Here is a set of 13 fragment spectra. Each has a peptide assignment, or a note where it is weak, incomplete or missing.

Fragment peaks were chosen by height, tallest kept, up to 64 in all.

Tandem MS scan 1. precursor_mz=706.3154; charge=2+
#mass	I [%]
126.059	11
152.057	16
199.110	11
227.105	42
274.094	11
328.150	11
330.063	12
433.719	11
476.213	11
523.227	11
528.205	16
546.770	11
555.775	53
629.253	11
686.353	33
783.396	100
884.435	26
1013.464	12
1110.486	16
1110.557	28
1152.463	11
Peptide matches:
  DGEPETPPNNWR [90%]
Protein: Trehalose-6-phosphate hydrolase (treC, P28904)
Ion assignments: 199.11 is internal-TP, 227.11 is internal-EP, 433.72 is y7-H2O 2+, 528.21 is b5, 546.77 is y9-H2O 2+, 555.78 is y9 2+, 629.25 is b6, 686.35 is y5, 783.40 is y6, 884.44 is y7, 1013.46 is y8, 1110.56 is y9

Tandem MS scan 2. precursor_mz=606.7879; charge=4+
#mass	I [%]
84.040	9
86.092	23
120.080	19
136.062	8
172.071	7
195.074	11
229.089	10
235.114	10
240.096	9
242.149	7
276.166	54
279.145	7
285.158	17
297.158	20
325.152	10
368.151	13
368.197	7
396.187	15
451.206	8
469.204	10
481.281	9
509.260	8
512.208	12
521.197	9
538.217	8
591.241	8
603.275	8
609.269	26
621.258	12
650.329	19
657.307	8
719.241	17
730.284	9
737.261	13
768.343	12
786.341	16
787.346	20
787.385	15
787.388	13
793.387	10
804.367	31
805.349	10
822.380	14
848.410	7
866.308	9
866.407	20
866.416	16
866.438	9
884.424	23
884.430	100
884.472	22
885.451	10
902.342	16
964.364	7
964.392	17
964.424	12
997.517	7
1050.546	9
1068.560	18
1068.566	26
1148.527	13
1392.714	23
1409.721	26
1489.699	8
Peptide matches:
  EQQT(ph)STFLGNGIAIPHGTTDTR [40%]
  EQQTS(ph)TFLGNGIAIPHGTTDTR [35%]
  EQQTST(ph)FLGNGIAIPHGTTDTR [15%]
The peaks do not settle the modification site.
Protein: Multiphosphoryl transfer protein (fruB, P69812)
Ion assignments (best match): 120.08 is F immonium, 240.10 is b2-H2O, 276.17 is y2, 285.16 is internal-LGN, 368.15 is b3-H2O, 469.20 is b4-H3PO4, 609.27 is internal-PHGTTD, 737.26 is b6-H2O, 787.39 is y7, 804.37 is b7-H3PO4, 866.41 is y8-H2O, 884.42 is y8, 902.34 is b7, 997.52 is y9, 1050.55 is y10-H2O, 1068.56 is y10, 1392.71 is y14-NH3, 1409.72 is y14

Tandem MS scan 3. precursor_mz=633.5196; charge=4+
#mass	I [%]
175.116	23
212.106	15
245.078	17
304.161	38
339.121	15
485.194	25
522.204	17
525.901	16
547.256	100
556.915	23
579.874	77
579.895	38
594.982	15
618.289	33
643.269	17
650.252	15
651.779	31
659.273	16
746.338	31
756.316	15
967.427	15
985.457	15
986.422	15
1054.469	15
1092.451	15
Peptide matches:
  DEPTQSSDPGSQPNSEEQAGGEER [90%]
Protein: ATP-dependent Clp protease ATP-binding subunit ClpA (clpA, P0ABI1)
Ion assignments: 175.12 is y1, 245.08 is b2, 304.16 is y2, 547.26 is y5, 618.29 is y6, 643.27 is y12-NH3 2+, 651.78 is y12 2+, 746.34 is y7, 986.42 is y9-H2O

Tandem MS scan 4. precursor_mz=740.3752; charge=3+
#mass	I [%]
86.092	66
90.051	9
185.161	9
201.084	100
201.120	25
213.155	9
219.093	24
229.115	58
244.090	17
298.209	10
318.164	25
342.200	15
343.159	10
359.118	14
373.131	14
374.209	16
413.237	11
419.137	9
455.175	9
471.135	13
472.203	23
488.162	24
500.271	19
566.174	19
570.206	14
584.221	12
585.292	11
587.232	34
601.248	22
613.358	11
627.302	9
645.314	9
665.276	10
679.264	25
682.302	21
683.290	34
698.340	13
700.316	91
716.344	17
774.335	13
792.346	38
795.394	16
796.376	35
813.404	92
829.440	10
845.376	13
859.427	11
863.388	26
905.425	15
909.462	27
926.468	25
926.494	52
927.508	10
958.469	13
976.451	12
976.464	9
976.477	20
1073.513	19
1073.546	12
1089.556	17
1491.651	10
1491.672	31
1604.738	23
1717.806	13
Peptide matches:
  IDNEEVLIM(ox)SESDILAIVEA [99%]
Protein: Co-chaperonin GroES (groES, P0A6G1)
Ion assignments: 201.08 is y2-H2O, 201.12 is a2, 219.09 is y2, 229.12 is b2, 244.09 is internal-NE, 298.21 is internal-ILA, 318.16 is y3, 342.20 is internal-EVL, 343.16 is b3, 359.12 is internal-DNE, 374.21 is internal-LIM(ox), 413.24 is y4-H2O, 419.14 is internal-SESD, 455.18 is b4-NH3, 472.20 is b4, 488.16 is internal-DNEE, 584.22 is b5-NH3, 601.25 is b5, 682.30 is b6-H2O, 683.29 is b6-NH3, 700.32 is b6, 795.39 is b7-H2O, 796.38 is b7-NH3, 813.40 is b7, 909.46 is b8-NH3, 926.49 is b8, 1073.51 is b9, 1491.65 is b13, 1604.74 is b14, 1717.81 is b15

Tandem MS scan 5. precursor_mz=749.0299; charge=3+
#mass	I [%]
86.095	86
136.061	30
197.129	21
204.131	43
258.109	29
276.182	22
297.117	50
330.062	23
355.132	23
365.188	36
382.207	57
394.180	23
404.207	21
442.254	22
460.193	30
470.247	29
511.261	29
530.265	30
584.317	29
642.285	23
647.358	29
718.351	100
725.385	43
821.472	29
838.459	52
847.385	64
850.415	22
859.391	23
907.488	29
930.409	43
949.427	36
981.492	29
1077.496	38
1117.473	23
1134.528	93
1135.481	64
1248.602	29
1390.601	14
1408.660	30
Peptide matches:
  EQGLTPVLC(cam)IGETEAENEAGK [90%]
Protein: Triosephosphate isomerase (tpiA, P0A860)
Ion assignments: 86.10 is L/I immonium, 204.13 is y2, 258.11 is b2, 297.12 is b3-H2O, 404.21 is y4, 511.26 is b5-H2O, 725.39 is b7, 838.46 is b8, 847.39 is y8, 930.41 is y9-H2O, 1117.47 is y11-NH3, 1390.60 is y13-NH3

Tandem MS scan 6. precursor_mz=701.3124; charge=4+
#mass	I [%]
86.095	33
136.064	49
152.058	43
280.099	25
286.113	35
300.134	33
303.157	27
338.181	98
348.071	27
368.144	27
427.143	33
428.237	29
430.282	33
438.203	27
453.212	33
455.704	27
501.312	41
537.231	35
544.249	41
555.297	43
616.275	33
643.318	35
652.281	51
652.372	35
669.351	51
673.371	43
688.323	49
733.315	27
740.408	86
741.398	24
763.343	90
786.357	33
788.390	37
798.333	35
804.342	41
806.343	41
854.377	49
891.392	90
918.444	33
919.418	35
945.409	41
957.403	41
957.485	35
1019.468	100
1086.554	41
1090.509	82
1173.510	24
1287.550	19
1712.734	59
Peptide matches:
  DNGTRSGPC(cam)VEGGPDNVAQQFYDYR [90%]
Protein: Uncharacterized lipoprotein YbjP (ybjP, P75818)
Ion assignments: 338.18 is y2, 453.21 is y3, 537.23 is y8-NH3 2+, 544.25 is b5, 616.28 is y4, 763.34 is y5, 798.33 is b16-H2O 2+, 891.39 is y6, 1019.47 is y7, 1090.51 is y8, 1173.51 is b11, 1287.55 is b13, 1712.73 is b17

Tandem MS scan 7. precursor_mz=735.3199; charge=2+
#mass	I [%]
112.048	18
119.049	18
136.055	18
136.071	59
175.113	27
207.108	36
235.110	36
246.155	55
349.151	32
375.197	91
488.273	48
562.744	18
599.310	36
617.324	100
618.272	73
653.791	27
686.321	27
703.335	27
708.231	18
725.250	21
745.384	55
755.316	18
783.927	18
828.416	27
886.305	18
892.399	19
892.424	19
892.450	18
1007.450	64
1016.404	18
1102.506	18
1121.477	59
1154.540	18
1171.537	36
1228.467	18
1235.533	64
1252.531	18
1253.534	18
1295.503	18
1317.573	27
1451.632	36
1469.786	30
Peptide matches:
  YANNDM(ox)QELEAR [99%]
Protein: 2-amino-3-ketobutyrate coenzyme A ligase (kbl, P0AB78)
Ion assignments: 235.11 is b2, 246.16 is y2, 349.15 is b3, 375.20 is y3, 488.27 is y4, 599.31 is y5-H2O, 617.32 is y5, 618.27 is y10 2+, 653.79 is y11 2+, 708.23 is b6-NH3, 725.25 is b6, 745.38 is y6, 828.42 is y7-CH4SO, 892.42 is y7, 1007.45 is y8, 1121.48 is y9, 1171.54 is y10-CH4SO, 1235.53 is y10, 1295.50 is b11

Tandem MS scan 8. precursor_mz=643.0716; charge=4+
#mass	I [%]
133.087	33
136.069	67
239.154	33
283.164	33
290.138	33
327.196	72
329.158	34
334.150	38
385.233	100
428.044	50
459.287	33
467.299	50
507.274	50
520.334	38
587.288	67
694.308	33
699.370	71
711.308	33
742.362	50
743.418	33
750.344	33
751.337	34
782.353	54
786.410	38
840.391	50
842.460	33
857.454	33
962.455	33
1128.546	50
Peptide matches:
  M(ox)IDYTAAGFTLLQGAHLYAPEDR [60%]
Ion assignments: 587.29 is y5, 711.31 is b6, 750.34 is y6, 782.35 is b7, 857.45 is y15-NH3 2+, 1128.55 is y10

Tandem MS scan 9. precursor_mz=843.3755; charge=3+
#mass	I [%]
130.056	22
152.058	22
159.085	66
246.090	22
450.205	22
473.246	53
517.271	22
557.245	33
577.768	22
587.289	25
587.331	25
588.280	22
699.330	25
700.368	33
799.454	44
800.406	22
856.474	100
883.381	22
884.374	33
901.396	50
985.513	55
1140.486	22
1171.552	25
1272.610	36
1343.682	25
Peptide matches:
  MNIDT(ph)DTQWATWEGVLNYYK [50%]
  MNIDTDT(ph)QWATWEGVLNYYK [30%]
  MNIDTDTQWAT(ph)WEGVLNYYK [10%]
The peaks do not settle the modification site.
Protein: Fructose-bisphosphate aldolase class 2 (fbaA, P0AB72)
Ion assignments (best match): 246.09 is b2, 473.25 is y3, 557.25 is b5-H3PO4, 587.29 is y4, 700.37 is y5, 799.45 is y6, 856.47 is y7, 901.40 is b8-H3PO4, 985.51 is y8, 1272.61 is y10, 1343.68 is y11

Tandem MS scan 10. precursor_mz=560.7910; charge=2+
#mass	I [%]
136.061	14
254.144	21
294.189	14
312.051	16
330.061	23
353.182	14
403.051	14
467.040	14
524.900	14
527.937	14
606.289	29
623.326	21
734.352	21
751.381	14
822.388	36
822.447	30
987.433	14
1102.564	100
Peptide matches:
  ATTLQAC(cam)LDK [60%]
Ion assignments: 606.29 is y5, 734.35 is y6

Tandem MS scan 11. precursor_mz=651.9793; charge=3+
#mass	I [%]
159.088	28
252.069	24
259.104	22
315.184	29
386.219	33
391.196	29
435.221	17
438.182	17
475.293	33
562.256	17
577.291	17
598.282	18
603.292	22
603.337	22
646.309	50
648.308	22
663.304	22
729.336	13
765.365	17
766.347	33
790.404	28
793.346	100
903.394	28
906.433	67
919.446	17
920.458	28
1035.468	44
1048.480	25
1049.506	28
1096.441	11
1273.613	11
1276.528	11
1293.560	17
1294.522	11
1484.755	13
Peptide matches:
  ERQYSELEEEWKAEK [90%]
Protein: Chaperone protein ClpB (clpB, P63285)
Ion assignments: 386.22 is a3, 475.29 is y4, 646.31 is prec-NH3 3+, 790.40 is y6, 793.35 is b6, 906.43 is b7, 919.45 is y7, 1035.47 is b8, 1048.48 is y8, 1273.61 is y10-NH3, 1276.53 is b10-NH3, 1293.56 is b10

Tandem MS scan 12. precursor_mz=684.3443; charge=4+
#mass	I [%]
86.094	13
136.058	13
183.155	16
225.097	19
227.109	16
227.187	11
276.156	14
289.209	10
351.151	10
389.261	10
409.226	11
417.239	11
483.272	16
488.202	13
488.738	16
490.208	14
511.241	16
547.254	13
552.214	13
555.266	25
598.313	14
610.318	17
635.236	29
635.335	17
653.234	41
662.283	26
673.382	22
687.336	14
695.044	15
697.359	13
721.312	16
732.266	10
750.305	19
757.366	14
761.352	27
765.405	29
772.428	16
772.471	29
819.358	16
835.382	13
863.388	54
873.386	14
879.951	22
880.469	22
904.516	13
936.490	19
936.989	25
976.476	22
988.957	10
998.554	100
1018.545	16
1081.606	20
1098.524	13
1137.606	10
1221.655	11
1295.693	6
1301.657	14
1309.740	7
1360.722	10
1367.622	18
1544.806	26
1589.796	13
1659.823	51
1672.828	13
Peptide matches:
  NRS(ph)NTPILVDGKDVM(ox)PEVNAVLEK [70%]
  NRSNT(ph)PILVDGKDVM(ox)PEVNAVLEK [20%]
The peaks do not settle the modification site.
Protein: Glucose-6-phosphate isomerase (pgi, P0A6T2)
Ion assignments (best match): 86.09 is L/I immonium, 276.16 is y2, 488.74 is b8 2+, 555.27 is b5-H3PO4, 610.32 is internal-PEVNAV, 635.24 is b5-H2O, 653.23 is b5, 673.38 is y6, 750.31 is b6, 765.41 is b7-H3PO4, 772.47 is y7, 835.38 is a7, 863.39 is b7, 879.95 is y16 2+, 936.49 is y17 2+, 936.99 is y17 2+ M+1, 976.48 is b8, 998.55 is y9, 1295.69 is y12-CH4SO, 1301.66 is y23-H2O 2+, 1544.81 is y14, 1589.80 is b14, 1659.82 is y15

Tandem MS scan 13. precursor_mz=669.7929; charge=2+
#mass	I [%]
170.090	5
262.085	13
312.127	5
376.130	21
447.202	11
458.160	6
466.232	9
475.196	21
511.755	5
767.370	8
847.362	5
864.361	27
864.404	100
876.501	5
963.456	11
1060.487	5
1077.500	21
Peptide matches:
  NM(ox)NVPGEDQYR [90%]
Protein: Alkyl hydroperoxide reductase subunit F (ahpF, P35340)
Ion assignments: 262.09 is b2, 376.13 is b3, 447.20 is a4, 466.23 is y3, 475.20 is b4, 847.36 is y7-NH3, 963.46 is y8, 1060.49 is y9-NH3, 1077.50 is y9

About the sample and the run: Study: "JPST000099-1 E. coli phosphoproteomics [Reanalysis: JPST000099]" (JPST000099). The biological material was derived from Escherichia coli. The peptides result from digestion with trypsin. The measurements were made on TripleTOF 5600.